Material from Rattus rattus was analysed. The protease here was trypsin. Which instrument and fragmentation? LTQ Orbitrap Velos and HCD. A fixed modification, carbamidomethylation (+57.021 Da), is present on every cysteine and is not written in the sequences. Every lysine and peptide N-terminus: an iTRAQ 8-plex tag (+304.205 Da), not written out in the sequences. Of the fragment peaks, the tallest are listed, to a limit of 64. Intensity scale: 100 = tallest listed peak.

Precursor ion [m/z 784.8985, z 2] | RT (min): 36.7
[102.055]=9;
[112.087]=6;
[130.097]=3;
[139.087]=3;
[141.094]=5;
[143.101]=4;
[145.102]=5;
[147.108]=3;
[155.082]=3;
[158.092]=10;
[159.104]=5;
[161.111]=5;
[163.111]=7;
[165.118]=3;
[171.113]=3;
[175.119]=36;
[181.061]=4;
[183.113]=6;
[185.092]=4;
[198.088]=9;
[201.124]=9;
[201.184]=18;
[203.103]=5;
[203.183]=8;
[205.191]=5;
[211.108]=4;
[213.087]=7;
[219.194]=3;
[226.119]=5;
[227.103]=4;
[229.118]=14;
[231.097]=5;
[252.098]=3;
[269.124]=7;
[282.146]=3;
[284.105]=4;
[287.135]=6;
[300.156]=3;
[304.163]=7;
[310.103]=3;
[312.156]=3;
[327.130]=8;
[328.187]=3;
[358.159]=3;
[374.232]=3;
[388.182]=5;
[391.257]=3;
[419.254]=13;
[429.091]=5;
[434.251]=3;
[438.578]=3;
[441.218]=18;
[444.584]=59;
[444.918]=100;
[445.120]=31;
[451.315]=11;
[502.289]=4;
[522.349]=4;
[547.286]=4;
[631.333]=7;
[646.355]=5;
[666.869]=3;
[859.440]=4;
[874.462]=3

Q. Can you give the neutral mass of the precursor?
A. 1567.782 Da, i.e. (m/z − 1.00728) × 2.

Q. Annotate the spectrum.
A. 175.12 y1 +R, 304.16 y2 +E, 547.29 y5 +AAT, 646.36 y6 +V, 874.46 y8 +VE, 419.25 b1 +N, 158.09 y1-NH3, 287.14 y2-NH3, 388.18 y3-NH3, 502.29 b2-CH4SO, 631.33 b3-CH4SO, 859.44 b5-CH4SO, 391.26 a1, 102.06 imm. E, 112.09 imm. R-NH3

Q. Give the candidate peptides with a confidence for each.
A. NM(ox)EVEVAATER, probability 99%

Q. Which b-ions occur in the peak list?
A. b1.

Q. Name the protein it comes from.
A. DNA polymerase alpha catalytic subunit (Pola1, O89042, Rattus norvegicus), residues 613 to 623; number of other genes with the same peptide: 1.

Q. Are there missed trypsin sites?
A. None present.